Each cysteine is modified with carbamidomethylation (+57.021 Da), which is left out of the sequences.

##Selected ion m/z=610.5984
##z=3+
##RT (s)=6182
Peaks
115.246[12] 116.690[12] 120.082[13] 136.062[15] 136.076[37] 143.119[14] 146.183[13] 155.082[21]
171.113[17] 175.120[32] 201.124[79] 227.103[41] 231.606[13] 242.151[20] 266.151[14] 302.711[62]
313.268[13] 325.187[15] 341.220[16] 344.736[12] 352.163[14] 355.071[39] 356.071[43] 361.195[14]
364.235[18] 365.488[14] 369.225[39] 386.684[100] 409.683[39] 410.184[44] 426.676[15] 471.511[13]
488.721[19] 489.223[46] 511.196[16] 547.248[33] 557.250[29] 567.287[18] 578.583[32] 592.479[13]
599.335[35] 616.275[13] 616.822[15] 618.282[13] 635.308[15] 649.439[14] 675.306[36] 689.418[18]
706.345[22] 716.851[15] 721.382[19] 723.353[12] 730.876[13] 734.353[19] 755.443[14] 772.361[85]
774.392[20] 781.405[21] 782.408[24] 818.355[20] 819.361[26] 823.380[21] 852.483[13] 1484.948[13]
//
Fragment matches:
m/z 175.120: y1 +R
m/z 547.248: y5
m/z 618.282: y6 +A
m/z 675.306: y7 +G
m/z 772.361: y8 +P
m/z 386.684: y8++
m/z 511.196: b4
m/z 823.380: y16-NH3++
m/z 266.151: b3-H3PO4
m/z 734.353: b7-H3PO4
m/z 120.082: F immonium
First choice: S[Phospho]PVFSFSPEPGAGDEAR
ID confidence: fairly high
Calculated mass: 1828.7669 Da
Precursor mass error: +3.5 ppm
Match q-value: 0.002

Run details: The origin of the sample is Homo sapiens. Recorded for this sample: material: brain tissue, perirhinal cortex; clinical group: Alzheimer's disease (Braak stage III-IV); extract: Fe(III)-IMAC phosphopeptide enrichment. The protease here was trypsin. The fragmentation method was HCD, and the measurements were made on Q Exactive HF.